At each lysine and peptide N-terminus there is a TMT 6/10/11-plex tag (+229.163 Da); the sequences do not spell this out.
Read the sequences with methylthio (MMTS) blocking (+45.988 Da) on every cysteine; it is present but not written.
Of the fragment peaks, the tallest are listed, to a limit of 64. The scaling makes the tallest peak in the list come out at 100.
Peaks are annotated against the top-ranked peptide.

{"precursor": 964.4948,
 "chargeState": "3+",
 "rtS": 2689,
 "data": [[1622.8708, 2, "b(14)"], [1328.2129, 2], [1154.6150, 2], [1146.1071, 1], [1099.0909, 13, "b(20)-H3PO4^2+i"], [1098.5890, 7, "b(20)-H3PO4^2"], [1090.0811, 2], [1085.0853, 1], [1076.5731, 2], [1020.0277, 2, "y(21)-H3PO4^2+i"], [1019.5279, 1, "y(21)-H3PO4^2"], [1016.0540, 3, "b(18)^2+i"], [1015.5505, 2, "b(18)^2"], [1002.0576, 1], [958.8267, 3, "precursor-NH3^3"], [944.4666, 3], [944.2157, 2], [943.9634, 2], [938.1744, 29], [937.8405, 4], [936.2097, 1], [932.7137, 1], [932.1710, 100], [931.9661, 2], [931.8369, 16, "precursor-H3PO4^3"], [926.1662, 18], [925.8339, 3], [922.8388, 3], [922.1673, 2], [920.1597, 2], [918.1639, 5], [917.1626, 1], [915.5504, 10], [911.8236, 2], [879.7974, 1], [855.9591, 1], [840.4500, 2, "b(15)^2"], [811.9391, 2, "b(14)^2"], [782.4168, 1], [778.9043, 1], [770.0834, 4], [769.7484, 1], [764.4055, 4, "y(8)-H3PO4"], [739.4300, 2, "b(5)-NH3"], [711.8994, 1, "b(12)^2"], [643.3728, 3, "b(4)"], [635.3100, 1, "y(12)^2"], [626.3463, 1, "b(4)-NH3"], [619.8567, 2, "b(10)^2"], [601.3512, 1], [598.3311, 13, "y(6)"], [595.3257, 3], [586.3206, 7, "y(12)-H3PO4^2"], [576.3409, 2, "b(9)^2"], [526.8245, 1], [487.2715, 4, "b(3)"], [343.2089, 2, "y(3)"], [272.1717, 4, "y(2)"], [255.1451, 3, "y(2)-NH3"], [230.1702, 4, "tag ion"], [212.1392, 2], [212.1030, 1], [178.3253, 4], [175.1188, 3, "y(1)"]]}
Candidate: AADRLPNLASPSAEGPPRPS[Phospho]PGTAPR
Conf.: 0.99
Monoisotopic mass: 2890.4654 Da | Error: -1.0 ppm | Cleavages seen: 12 of 25 | Source protein: Target of Myb1 membrane trafficking protein (Tom1, O88746) | Residues: 453-478 | Organism: Mus musculus | Neutral mass: 2890.463 Da | Order not shown by the fragments: A1-D3, L5-A9, P11-S12, A13-E14, P16-R18, P19-S20, P21-T23

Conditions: This one is from Mus musculus. Experimental condition: strain: C57BL/6J; material: quadriceps muscle; extract: TiO2 phosphopeptide enrichment (acetyl-lysine flow-through); sex: male; mixed groups: young, aged, aged + Corylin, pooled reference. The digestion used trypsin. The instrument used was Orbitrap Fusion Lumos.